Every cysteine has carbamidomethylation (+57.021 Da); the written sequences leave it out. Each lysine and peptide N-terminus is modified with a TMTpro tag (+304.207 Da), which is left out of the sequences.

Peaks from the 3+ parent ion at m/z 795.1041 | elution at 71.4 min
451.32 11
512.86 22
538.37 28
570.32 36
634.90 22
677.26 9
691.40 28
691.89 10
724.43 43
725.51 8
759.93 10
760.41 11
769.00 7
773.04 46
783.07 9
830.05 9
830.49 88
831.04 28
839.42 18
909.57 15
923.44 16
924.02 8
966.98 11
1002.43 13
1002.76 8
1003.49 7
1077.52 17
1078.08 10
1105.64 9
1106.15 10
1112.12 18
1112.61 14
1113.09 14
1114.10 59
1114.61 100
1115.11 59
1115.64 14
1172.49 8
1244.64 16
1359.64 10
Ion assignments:
y1 451.32
b4^2 512.86
y2 538.37
b5^2 570.32
b6^2 634.90
b7^2 691.40
y3 724.43
y3 13C 725.51
b8^2 773.04
b9^2 830.49
y4 839.42
b3 909.57
b10^2 923.44
b11^2 966.98
y5 1002.43
y7 1244.64
y8 1359.64
What it could be:
1) KATDDELYDWSK (99%)
PTMs: only the fixed ones | Chemical formula: C89[13C]21H170N18[15N]6O33 | Calculated monoisotopic mass: 2382.2889 Da | Mass error: +0.7 ppm | Explained intensity: 49% | Bonds covered: 9 of 11 | Protein: Aminopeptidase (KY5_1803c, A0A291Q4Z8) | Protein positions: 300-311 | Protein's organism: Streptomyces formicae | Order not shown by the fragments: K1-T3

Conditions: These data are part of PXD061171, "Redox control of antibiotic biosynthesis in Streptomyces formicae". Organism(s): Streptomyces formicae. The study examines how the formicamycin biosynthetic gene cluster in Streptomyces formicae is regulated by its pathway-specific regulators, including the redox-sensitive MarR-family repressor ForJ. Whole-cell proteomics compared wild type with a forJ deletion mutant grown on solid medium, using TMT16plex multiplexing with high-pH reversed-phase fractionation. Digest: trypsin. The mass spectrometer used was Orbitrap Eclipse, with CID as the fragmentation method. MS2 resolution: low (0.5 m/z tolerance).